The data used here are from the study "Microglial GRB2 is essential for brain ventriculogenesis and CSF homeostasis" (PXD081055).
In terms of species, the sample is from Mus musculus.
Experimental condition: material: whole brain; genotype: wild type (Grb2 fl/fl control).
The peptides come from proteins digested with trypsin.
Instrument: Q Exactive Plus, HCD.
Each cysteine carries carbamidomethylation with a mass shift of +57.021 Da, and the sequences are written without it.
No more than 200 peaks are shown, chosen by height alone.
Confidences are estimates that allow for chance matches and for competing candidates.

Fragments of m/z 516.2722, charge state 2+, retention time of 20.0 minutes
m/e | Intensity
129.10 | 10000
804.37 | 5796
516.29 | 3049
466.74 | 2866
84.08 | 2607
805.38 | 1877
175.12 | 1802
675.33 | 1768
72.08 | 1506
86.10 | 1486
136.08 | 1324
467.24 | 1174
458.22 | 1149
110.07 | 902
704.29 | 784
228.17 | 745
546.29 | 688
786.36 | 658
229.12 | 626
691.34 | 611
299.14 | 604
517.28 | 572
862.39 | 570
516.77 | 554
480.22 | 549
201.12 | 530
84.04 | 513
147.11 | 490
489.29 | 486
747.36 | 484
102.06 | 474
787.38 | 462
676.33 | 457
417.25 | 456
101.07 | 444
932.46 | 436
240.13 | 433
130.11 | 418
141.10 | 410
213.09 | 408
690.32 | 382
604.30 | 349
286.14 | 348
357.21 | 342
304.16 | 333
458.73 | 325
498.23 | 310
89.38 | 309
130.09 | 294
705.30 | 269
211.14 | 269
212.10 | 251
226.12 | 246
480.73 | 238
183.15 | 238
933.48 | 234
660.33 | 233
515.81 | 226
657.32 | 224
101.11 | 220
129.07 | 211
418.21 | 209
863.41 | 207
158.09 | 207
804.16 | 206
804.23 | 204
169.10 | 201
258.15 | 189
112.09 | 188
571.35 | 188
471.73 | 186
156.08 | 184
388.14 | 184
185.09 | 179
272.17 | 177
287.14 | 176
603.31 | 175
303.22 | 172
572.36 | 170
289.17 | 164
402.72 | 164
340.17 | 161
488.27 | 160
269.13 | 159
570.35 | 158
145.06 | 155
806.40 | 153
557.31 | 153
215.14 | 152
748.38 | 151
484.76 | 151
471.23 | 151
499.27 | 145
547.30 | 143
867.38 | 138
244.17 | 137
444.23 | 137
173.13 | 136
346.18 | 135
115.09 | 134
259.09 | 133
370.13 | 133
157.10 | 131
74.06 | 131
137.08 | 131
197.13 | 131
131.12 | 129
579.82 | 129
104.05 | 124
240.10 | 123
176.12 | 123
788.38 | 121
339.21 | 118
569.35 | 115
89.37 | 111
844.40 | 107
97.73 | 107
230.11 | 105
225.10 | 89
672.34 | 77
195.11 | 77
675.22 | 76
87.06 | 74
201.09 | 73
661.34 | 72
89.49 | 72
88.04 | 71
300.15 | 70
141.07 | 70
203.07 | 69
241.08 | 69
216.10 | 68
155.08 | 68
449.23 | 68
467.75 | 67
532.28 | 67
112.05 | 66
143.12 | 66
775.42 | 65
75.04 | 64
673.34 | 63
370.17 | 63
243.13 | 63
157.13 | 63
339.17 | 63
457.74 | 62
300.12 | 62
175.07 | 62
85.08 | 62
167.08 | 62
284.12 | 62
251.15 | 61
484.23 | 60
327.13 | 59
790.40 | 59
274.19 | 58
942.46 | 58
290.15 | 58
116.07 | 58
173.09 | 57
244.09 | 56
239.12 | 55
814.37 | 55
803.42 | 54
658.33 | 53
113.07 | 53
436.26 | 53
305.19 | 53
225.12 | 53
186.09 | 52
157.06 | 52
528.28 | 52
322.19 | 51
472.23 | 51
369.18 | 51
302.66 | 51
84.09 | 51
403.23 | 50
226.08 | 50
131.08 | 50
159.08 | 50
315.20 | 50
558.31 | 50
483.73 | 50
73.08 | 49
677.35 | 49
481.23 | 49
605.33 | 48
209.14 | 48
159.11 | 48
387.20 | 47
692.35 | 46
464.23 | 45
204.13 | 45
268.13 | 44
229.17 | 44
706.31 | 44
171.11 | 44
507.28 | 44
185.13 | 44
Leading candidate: VKEEEIER (confidence 99%)
Mods: none; Molecular formula: C43H74N12O17; Calculated mass: 1030.5295 Da; Precursor error: +0.3 ppm; Explained intensity: 41%; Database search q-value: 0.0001; Protein match: Homer protein homolog 1 (Homer1, Q9Z2Y3); Species: Mus musculus; Neutral mass: 1030.530 Da; Order not shown by the fragments: none
Ions assigned: 175.12 = y1 | 304.16 = y2 | 417.25 = y3 | 546.29 = y4 | 675.33 = y5 | 804.37 = y6 | 932.46 = y7 | 466.74 = y7++ | 228.17 = b2 | 357.21 = b3 | 158.09 = y1-NH3 | 287.14 = y2-NH3 | 657.32 = y5-H2O | 786.36 = y6-H2O | 458.22 = y7-NH3++ | 211.14 = b2-NH3 | 339.21 = b3-H2O | 72.08 = imm. V | 84.04 = imm. E-H2O | 84.08 = imm. K-NH3 | 86.10 = imm. L/I | 101.11 = imm. K | 102.06 = imm. E | 112.09 = imm. R-NH3 | 73.08 = imm. V isotope | 85.08 = imm. K-NH3 isotope | 176.12 = y1 isotope | 229.17 = b2 isotope | 458.73 = y7-NH3++ isotope | 467.24 = y7++ isotope | 658.33 = y5-H2O isotope | 676.33 = y5 isotope | 805.38 = y6 isotope